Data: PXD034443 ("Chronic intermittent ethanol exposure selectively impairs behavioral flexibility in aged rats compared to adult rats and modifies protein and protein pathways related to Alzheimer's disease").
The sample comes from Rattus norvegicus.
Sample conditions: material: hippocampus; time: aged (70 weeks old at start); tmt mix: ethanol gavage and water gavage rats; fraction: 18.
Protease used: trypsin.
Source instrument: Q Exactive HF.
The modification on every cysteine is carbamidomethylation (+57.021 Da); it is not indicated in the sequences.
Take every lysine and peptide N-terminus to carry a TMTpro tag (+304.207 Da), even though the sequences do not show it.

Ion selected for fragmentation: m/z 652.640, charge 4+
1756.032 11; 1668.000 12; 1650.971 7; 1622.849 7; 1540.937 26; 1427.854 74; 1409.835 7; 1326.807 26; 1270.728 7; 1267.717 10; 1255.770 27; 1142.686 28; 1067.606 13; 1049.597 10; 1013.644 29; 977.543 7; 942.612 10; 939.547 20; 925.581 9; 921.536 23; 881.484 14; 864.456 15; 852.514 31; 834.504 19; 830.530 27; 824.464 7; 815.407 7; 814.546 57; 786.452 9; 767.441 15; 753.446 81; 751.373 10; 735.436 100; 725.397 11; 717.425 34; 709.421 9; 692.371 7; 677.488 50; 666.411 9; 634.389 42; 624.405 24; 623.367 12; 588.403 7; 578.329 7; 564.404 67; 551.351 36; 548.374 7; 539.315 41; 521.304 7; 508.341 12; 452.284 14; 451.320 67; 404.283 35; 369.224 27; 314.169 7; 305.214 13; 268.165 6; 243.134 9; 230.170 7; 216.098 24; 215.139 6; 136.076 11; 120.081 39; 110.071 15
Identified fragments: [(110.071, "imm H"), (120.081, "imm F"), (215.139, "int(IT)"), (216.098, "int(SQ)"), (243.134, "int(IE)"), (305.214, "intact tag"), (314.169, "int(AIE)"), (404.283, "b1"), (451.320, "y1"), (551.351, "b2"), (564.404, "y2"), (624.405, "a3"), (634.389, "b3-H2O"), (677.488, "y3"), (753.446, "b4"), (814.546, "y4"), (834.504, "b5-H2O"), (852.514, "b5"), (921.536, "b6-H2O"), (925.581, "y5-NH3"), (939.547, "b6"), (942.612, "y5"), (1013.644, "y6"), (1049.597, "b7-H2O"), (1067.606, "b7"), (1142.686, "y7"), (1255.770, "y8"), (1326.807, "y9"), (1409.835, "y10-H2O"), (1427.854, "y10"), (1540.937, "y11"), (1756.032, "y13")]
Hits: {"VFTTVSQITAIEAQHLLK": "99%"}
Calculated mass: 2606.5293 Da
Bond coverage: 16 of 17
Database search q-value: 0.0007
Organism: Rattus norvegicus
Precursor neutral mass: 2606.531 Da
Peptide ends: one end was not made by the enzyme
Residues whose order the peaks leave open: none